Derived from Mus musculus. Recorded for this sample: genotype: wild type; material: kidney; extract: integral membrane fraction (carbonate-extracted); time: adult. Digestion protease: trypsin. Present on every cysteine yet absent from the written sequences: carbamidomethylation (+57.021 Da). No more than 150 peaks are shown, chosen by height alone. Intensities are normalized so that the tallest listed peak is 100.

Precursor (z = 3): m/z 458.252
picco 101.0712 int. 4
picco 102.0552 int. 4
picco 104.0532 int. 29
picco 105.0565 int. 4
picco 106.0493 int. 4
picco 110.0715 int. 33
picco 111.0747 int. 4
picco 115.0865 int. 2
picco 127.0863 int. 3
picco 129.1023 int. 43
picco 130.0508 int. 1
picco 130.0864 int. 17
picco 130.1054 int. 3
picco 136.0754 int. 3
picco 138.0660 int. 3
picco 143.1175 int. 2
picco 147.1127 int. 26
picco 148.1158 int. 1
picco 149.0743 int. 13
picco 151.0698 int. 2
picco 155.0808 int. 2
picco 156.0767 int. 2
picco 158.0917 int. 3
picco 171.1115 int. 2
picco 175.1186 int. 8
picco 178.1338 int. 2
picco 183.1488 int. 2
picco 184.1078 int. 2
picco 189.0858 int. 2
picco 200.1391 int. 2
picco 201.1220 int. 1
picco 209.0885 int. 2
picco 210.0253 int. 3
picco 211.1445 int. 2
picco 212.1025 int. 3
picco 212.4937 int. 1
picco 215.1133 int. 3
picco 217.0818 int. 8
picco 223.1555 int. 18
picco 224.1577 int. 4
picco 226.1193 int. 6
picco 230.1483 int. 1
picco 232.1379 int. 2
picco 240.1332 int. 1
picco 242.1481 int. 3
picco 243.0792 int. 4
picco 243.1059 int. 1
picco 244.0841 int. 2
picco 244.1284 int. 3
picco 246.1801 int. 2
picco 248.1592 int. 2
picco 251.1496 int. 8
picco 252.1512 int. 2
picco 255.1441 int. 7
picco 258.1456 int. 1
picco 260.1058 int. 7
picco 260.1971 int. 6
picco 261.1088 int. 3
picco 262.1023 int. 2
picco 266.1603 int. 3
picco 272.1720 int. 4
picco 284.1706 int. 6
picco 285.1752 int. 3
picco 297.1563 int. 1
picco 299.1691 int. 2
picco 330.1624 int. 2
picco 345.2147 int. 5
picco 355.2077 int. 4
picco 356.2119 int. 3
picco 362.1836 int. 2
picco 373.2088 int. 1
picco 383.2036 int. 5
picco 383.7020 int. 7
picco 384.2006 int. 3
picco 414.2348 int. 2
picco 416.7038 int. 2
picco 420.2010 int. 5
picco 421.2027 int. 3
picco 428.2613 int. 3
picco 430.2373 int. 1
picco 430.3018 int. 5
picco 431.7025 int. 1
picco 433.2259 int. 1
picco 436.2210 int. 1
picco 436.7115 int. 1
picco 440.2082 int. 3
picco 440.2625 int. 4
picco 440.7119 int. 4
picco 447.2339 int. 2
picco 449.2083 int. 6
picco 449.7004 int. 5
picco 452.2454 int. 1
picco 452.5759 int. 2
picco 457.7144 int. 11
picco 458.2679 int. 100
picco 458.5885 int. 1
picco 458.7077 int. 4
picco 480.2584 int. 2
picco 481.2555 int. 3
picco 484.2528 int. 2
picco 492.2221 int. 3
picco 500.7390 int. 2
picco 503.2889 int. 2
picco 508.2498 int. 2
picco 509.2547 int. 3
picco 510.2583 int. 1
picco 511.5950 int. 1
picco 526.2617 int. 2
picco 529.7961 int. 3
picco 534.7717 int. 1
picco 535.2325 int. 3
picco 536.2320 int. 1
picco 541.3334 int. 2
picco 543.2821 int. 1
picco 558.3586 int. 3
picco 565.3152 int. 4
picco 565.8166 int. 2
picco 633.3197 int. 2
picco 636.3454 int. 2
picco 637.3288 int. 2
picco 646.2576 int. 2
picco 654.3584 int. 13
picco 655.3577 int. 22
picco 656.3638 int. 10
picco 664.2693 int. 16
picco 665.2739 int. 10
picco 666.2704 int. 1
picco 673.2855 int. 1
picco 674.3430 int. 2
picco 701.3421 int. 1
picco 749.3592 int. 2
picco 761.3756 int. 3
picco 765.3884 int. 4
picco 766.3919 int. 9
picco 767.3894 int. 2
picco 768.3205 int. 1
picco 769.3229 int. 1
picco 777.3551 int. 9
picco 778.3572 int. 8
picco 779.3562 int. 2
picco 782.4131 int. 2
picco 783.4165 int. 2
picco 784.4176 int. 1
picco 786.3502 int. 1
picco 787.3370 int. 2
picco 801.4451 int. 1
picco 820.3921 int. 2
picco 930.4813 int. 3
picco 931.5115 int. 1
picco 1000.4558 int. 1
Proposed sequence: DKAKEENQGIIK
Confidence in the match: very high
PTMs: none; Theoretical neutral mass: 1371.7358 Da; Intensity explained: 20%; Bond coverage: 10 of 11; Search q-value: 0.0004; Organism: Mus musculus; Neutral mass: 1371.734 Da; Residues the ladder does not order: D1-K2
Annotated peaks:
imm(Q) 101.07
imm(E) 102.06
y1-H2O 129.10
y1-NH3 130.09
y1-H2O isotope 130.11
y1 147.11
y1 isotope 148.12
b2-H2O 226.12
b2 244.13
y2 260.20
b3-H2O 297.16
y4 430.30
p-H2O+++ 452.25
p-NH3+++ 452.58
b9-NH3++ 492.22
b9++ 500.74
y9++ 529.80
y5-NH3 541.33
y5 558.36
y10++ 565.32
y10++ isotope 565.82
b6 701.34
y7 801.45
y8 930.48
b9 1000.46